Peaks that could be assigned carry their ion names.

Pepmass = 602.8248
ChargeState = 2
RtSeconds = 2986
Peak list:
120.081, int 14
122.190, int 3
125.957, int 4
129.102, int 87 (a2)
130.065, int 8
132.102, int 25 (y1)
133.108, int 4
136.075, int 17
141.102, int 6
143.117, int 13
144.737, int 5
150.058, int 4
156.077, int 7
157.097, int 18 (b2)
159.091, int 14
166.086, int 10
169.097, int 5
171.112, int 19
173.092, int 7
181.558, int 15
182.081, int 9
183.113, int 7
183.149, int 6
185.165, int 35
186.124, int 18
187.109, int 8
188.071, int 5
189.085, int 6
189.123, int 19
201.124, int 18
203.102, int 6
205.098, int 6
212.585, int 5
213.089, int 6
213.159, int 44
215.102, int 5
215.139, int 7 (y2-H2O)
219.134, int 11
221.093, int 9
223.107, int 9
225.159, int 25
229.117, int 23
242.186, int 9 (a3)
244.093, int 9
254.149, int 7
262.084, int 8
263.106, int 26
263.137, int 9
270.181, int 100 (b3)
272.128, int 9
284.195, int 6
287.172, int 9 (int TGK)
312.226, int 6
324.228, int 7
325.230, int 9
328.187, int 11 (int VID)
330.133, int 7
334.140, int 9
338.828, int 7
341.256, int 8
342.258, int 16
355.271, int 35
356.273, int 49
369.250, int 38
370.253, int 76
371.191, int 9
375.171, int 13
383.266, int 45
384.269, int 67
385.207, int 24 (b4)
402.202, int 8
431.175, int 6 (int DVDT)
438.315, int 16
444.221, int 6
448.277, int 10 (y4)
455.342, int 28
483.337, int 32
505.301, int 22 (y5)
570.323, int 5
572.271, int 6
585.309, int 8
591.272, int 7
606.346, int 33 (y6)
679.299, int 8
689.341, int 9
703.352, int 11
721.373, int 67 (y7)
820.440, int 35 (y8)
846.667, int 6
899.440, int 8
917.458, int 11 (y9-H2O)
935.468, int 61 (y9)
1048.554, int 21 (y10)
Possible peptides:
  GVIDVDTGKSTL 99%
Precursor mass error: +0.3 ppm
Intensity explained: 34%
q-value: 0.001
From protein: Xaa-Pro dipeptidase (PEPD, P12955)
Taxon: Homo sapiens

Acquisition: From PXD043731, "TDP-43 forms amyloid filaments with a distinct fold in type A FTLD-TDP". organism=Homo sapiens. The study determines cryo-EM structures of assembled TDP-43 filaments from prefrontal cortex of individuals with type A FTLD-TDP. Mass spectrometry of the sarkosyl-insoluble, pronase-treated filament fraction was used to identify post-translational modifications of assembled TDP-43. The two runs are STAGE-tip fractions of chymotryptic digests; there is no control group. Sarkosyl-insoluble, pronase-treated TDP-43 filaments dissolved in HFIP, reduced, alkylated, chymotrypsin-digested, STAGE-tip fractionated; nanoLC C18 (HSS T3) on Orbitrap Eclipse, DDA HCD MS2. The proteins underwent chymotrypsin digestion. Mass spectrometer: Orbitrap Eclipse. Fragmentation method: HCD.